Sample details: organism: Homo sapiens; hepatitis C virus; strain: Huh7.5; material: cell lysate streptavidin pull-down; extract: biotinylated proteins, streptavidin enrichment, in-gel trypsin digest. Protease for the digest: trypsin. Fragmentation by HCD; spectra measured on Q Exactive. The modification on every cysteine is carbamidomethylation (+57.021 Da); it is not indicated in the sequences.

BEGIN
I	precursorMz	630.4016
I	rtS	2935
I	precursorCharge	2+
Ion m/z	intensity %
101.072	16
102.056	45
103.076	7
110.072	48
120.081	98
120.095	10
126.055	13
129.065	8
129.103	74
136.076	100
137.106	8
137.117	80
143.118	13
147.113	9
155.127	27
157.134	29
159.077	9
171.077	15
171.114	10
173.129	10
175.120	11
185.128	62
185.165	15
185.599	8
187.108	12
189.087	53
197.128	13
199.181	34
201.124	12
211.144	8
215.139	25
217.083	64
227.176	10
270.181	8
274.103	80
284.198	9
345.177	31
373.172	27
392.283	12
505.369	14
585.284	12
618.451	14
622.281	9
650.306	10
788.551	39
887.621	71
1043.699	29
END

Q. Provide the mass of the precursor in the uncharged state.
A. The expression (m/z − 1.00728) × 2 evaluates to 1258.789 Da.

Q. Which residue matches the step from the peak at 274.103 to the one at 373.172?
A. Peak-to-peak difference 99.069; matches valine (V), residue mass 99.068.

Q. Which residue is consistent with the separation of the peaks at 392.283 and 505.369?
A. A difference of 113.086 is observed; it matches leucine or isoleucine (L/I), residue mass 113.084.

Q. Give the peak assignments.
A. 274.103 -> b3, 137.117 -> y1-H2O, 887.621 -> y8, 217.083 -> b2, 189.087 -> a2, 102.056 -> imm E, 788.551 -> y7, 345.177 -> a4, 1043.699 -> y10, 155.127 -> y1, 373.172 -> b4, 618.451 -> y5, 505.369 -> y4, 392.283 -> y3, 284.198 -> internal AVL, 270.181 -> internal VVA

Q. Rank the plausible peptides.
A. SEGVVAVLLTK[+8.0142]K[+8.0142], probability 0.99

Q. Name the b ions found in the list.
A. b2, b3 and b4.

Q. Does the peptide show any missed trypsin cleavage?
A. Count: 0.